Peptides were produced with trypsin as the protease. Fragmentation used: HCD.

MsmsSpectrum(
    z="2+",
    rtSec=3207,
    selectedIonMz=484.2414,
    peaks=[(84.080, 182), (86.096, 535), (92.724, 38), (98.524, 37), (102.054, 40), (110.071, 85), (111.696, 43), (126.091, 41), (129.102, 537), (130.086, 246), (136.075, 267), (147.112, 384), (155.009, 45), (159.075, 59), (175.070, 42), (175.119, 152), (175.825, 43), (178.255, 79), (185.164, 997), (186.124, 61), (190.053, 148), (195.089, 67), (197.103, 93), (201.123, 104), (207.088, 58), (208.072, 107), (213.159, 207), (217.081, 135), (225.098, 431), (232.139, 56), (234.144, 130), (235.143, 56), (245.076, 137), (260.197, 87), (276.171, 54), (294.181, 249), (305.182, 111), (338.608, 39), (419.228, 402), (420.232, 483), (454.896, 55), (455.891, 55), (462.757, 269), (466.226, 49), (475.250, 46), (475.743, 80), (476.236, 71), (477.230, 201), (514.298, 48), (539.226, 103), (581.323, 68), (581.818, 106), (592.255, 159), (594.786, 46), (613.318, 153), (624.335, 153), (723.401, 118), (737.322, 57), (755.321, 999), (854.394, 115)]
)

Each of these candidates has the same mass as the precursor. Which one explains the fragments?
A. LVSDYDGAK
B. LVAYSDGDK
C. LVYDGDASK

Candidate C, LVYDGDASK. Number of matched b and y ions: 4 for A, 4 for B and 8 for C.

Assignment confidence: 99%
Annotation: y7+ = 755.321, a2+ = 185.164, y1-H2O+ = 129.102, imm. L/I = 86.096, y1+ = 147.112, imm. Y = 136.075, y1-NH3+ = 130.086, b2+ = 213.159, y5+ = 477.230, imm. K-NH3 = 84.080, y6+ = 592.255, y2+ = 234.144, y8+ = 854.394, y3+ = 305.182, AS internal = 159.075